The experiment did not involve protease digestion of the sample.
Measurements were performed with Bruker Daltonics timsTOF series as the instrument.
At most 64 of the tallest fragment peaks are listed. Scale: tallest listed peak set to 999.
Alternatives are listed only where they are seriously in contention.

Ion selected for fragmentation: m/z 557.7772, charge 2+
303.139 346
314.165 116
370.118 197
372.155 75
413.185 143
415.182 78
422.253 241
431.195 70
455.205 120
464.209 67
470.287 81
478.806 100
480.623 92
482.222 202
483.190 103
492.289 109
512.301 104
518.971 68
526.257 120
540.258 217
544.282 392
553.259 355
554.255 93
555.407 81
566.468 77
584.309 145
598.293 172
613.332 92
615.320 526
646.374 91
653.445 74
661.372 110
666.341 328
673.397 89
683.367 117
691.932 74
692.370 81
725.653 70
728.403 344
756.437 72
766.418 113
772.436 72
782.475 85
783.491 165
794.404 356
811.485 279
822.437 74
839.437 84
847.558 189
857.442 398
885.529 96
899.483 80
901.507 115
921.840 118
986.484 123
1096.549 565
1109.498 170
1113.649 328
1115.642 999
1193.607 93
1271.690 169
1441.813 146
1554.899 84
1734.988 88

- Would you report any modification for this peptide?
  No, none.

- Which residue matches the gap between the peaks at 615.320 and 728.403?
  With a residue mass of 113.084, leucine or isoleucine (L/I) matches the gap of 113.083.

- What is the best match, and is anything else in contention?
  QEELALQHF [99%]

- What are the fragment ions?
  y2 303.139
internal ELA 314.165
b3-NH3 370.118
y3-H2O 413.185
y3 431.195
b4-H2O 482.222
y4 544.282
b5-H2O 553.259
b5-H2O+i 554.255
y5-NH3 598.293
y5 615.320
b6-H2O 666.341
y6 728.403
b7-H2O 794.404
y7-H2O 839.437
y7 857.442
y8 986.484

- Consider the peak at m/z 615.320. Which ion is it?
  Ion y5 is the peak at m/z 615.320: the last 5 residues (ALQHF), charge 1+.